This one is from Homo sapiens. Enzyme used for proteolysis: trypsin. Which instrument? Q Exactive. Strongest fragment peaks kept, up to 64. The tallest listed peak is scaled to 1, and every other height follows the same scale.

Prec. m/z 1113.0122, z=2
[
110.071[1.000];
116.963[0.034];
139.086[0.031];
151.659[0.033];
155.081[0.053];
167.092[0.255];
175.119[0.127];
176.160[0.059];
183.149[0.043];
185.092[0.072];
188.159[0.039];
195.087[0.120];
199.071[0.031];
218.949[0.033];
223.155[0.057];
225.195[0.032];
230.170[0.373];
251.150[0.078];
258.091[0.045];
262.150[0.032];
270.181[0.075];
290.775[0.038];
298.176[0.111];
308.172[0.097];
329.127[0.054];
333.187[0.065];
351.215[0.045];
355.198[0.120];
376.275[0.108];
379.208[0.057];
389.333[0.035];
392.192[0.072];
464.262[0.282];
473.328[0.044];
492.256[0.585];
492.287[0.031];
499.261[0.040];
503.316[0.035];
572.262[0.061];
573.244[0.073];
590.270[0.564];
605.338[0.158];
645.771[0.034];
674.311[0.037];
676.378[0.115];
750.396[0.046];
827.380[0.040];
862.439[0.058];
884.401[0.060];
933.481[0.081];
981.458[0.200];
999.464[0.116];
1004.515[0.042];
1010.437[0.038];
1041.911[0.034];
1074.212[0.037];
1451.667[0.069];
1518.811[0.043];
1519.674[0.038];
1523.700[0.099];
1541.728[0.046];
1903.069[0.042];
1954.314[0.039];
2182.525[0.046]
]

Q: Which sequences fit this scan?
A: (+42.01)-AALGHLAGEAAAAPGPGT(+79.97)PC(+57.02)ASR
Conf.: secure, 99%

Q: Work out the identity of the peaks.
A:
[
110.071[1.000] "immonium H";
116.963[0.034] "?";
139.086[0.031] "?";
151.659[0.033] "?";
155.081[0.053] "int PG";
167.092[0.255] "int GH-CO";
175.119[0.127] "y1";
176.160[0.059] "?";
183.149[0.043] "?";
185.092[0.072] "b2";
188.159[0.039] "?";
195.087[0.120] "int GH";
199.071[0.031] "?";
218.949[0.033] "?";
223.155[0.057] "int HL-CO";
225.195[0.032] "?";
230.170[0.373] "?";
251.150[0.078] "int HL";
258.091[0.045] "int PC(+57.02)";
262.150[0.032] "y2";
270.181[0.075] "a3";
290.775[0.038] "?";
298.176[0.111] "b3";
308.172[0.097] "int LGH";
329.127[0.054] "int PC(+57.02)A";
333.187[0.065] "y3";
351.215[0.045] "?";
355.198[0.120] "b4";
376.275[0.108] "?";
379.208[0.057] "int ALGH";
389.333[0.035] "?";
392.192[0.072] "?";
464.262[0.282] "a5";
473.328[0.044] "?";
492.256[0.585] "b5";
492.287[0.031] "?";
499.261[0.040] "?";
503.316[0.035] "?";
572.262[0.061] "y5-H2O";
573.244[0.073] "y5-NH3";
590.270[0.564] "y5";
605.338[0.158] "b6";
645.771[0.034] "?";
674.311[0.037] "?";
676.378[0.115] "b7";
750.396[0.046] "?";
827.380[0.040] "y8-H3PO4";
862.439[0.058] "b9";
884.401[0.060] "y9-H3PO4";
933.481[0.081] "b10";
981.458[0.200] "y10-H3PO4";
999.464[0.116] "?";
1004.515[0.042] "b11";
1010.437[0.038] "?";
1041.911[0.034] "?";
1074.212[0.037] "?";
1451.667[0.069] "y16-H3PO4";
1518.811[0.043] "?";
1519.674[0.038] "?";
1523.700[0.099] "?";
1541.728[0.046] "?";
1903.069[0.042] "?";
1954.314[0.039] "?";
2182.525[0.046] "?"
]

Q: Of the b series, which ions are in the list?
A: b2, b3, b4, b5, b6, b7, b9, b10 and b11.

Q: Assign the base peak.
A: The m/z 110.071 peak is immonium H, meaning the immonium ion of histidine.

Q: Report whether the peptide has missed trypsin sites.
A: No, none.

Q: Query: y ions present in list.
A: y1, y2, y3 and y5.